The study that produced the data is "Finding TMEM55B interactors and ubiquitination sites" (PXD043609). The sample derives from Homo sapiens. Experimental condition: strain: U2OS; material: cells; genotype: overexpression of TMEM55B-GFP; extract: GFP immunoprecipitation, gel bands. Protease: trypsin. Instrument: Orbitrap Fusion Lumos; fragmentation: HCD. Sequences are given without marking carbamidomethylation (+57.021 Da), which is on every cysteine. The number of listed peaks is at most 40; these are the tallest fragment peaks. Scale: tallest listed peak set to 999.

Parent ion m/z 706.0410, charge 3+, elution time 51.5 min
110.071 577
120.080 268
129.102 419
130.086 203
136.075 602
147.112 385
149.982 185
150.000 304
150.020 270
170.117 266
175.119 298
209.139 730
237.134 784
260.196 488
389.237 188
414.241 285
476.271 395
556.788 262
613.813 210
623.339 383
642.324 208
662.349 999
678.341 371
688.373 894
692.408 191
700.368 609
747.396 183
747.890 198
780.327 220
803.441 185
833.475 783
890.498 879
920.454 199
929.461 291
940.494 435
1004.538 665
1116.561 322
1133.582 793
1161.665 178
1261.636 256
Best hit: HVVKVEYQENGPLFSELK - near certain
Modifications: none
Precursor error: +0.5 ppm
Intensity explained: 70%
Bond coverage: 12 of 17
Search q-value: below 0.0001
From protein: Serine/threonine-protein kinase VRK2 (VRK2, Q86Y07)
Protein positions: 58-75
Species: Homo sapiens
Measured neutral mass: 2115.101 Da
Peaks accounted for: [(147.11, "y1"), (260.20, "y2"), (389.24, "y3"), (476.27, "y4"), (623.34, "y5"), (833.48, "y7"), (890.50, "y8"), (1004.54, "y9"), (1133.58, "y10"), (1261.64, "y11"), (940.49, "y16^2+"), (237.13, "b2"), (692.41, "b6"), (556.79, "b9^2+"), (613.81, "b10^2+"), (642.32, "b11^2+"), (747.40, "b13^2+"), (129.10, "y1-H2O"), (130.09, "y1-NH3"), (1116.56, "y10-NH3"), (920.45, "b16-NH3^2+"), (209.14, "a2"), (700.37, "precursor-NH3^3+"), (110.07, "imm(H)"), (120.08, "imm(F)"), (136.08, "imm(Y)")]